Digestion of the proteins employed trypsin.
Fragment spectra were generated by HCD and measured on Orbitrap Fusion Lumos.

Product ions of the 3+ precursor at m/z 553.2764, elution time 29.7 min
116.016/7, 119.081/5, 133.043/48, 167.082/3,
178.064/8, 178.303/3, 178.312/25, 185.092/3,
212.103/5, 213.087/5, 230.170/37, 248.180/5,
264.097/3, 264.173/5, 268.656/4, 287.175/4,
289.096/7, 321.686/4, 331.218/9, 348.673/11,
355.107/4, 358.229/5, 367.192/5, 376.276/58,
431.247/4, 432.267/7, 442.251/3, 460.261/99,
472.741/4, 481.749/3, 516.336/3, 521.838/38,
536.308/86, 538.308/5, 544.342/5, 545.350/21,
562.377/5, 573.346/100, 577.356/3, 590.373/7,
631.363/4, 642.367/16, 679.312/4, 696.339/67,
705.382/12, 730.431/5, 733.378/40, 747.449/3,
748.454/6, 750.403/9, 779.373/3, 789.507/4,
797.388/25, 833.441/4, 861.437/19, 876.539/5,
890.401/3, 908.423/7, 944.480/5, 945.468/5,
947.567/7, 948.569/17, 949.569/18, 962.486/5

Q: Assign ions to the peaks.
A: 573.346 -> b_3; 460.261 -> b_2; 536.308 -> y_2; 696.339 -> y_3; 376.276 -> y_1; 133.043 -> imm(C(cam)); 733.378 -> b_4; 230.170 -> whole tag; 797.388 -> y_4; 545.350 -> a_3; 861.437 -> b_5; 705.382 -> a_4; 348.673 -> y_3++; 331.218 -> b_1; 908.423 -> y_5-NH3; 432.267 -> a_2; 289.096 -> internal C(+57.02)Q; 944.480 -> b_6-H2O; 962.486 -> b_6; 833.441 -> a_5; 679.312 -> y_3-NH3; 268.656 -> y_2++; 779.373 -> y_4-H2O; 442.251 -> b_2-H2O

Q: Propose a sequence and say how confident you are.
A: (+229.16)-TEIC(+57.02)QTC(+57.02)C(+57.02)K(+229.16)
Confidence: confident

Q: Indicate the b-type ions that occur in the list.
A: b1, b2, b3, b4, b5 and b6.

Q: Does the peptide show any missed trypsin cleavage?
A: No, none.

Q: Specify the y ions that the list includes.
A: y1, y2, y3 and y4.

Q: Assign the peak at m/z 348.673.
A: At m/z 348.673 the ion is y_3++, which denotes the last 3 residues (CCK), charge 2+.